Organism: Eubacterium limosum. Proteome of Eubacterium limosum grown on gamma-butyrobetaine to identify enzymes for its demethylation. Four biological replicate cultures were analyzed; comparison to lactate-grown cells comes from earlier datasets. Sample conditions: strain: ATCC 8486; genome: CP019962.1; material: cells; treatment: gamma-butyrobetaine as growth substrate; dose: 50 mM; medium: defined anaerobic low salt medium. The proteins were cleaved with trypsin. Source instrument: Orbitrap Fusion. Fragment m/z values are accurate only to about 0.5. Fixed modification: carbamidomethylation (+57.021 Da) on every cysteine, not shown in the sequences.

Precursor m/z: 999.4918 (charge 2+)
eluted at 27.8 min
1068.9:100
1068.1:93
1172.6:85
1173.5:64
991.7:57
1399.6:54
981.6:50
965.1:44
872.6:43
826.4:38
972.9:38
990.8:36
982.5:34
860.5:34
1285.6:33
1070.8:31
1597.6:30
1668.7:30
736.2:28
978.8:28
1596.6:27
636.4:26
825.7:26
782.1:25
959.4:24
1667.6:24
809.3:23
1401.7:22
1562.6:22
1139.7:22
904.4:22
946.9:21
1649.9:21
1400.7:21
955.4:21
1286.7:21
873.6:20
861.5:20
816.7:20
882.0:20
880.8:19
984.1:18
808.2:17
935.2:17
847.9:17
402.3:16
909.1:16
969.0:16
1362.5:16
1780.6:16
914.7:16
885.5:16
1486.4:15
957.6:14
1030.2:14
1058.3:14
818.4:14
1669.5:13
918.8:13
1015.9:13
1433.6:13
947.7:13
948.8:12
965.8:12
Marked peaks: y(4) at 402.3 | y(6) at 636.4 | y(14) 2+ at 782.1 | b(7)-H2O at 808.2 | b(7)-NH3 at 809.3 | y(15) 2+ or b(15)-H2O 2+ at 825.7 | b(7) at 826.4 | y(8) at 872.6 | y(8) isotope at 873.6 | y(17)-H2O 2+ at 909.1 | parent-H2O 2+ at 990.8 | y(10) at 1058.3 | y(11) at 1172.6 | y(11) isotope at 1173.5 | y(12) at 1285.6 | y(12) isotope at 1286.7 | b(12) at 1362.5 | y(13) at 1399.6 | y(13) isotope at 1400.7 | b(13) at 1433.6 | y(14) at 1562.6 | b(14) at 1596.6 | b(14) isotope at 1597.6 | y(15) at 1649.9 | b(15) at 1667.6 | b(15) isotope at 1668.7 | b(16) at 1780.6
Potential peptides: {"YGQSYNINADHVAYAIAK": "almost certain"}
PTMs: none
Mass error: +2.4 ppm
Explained intensity: 44%
Measured neutral mass: 1996.969 Da